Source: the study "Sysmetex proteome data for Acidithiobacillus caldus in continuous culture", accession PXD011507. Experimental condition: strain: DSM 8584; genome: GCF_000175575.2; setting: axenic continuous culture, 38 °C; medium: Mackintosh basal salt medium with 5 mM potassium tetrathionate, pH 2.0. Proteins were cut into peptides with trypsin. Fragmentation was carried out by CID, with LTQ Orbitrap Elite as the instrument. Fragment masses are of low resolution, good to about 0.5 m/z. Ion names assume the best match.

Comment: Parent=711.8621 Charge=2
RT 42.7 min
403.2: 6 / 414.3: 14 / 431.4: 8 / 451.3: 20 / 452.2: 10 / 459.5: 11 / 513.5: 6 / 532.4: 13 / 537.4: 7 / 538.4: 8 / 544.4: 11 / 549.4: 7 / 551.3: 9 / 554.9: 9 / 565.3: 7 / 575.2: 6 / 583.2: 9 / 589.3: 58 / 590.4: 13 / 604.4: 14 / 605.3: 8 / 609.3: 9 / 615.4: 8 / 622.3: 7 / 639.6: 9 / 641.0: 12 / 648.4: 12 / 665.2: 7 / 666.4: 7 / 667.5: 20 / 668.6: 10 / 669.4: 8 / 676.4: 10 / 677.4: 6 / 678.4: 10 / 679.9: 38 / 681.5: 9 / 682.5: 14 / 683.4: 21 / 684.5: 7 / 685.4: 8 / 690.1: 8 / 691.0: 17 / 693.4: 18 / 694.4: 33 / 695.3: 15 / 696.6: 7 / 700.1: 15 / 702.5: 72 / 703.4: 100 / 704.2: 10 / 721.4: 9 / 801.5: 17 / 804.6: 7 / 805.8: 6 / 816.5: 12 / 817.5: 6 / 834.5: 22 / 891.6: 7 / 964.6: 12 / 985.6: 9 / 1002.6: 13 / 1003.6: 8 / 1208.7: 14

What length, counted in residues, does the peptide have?
13 residues.

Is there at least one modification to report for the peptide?
No, nothing to report.

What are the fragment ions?
| m/z | ion |
|---|---|
| 532.4 | y5 |
| 589.3 | y6 +G |
| 702.5 | y7 +I |
| 801.5 | y8 +V |
| 964.6 | y9 +Y |
| 1208.7 | y11 +DE |
| 622.3 | b5 |
| 721.4 | b6 +V |
| 834.5 | b7 +I |
| 891.6 | b8 +G |
| 685.4 | y7-17 |
| 538.4 | y10-18^2 |
| 604.4 | b5-18 |
| 816.5 | b7-18 |
| 1002.6 | b9-17 |
| 431.4 | a4 |
| 693.4 | a6 |
| 590.4 | y6 M+1 |
| 1003.6 | b9-17 M+1 |

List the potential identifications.
TLDEYVIGQDAAK [very strong, 99%]

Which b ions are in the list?
b5, b6, b7 and b8.

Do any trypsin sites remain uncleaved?
There are none.

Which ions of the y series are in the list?
y5, y6, y7, y8, y9 and y11.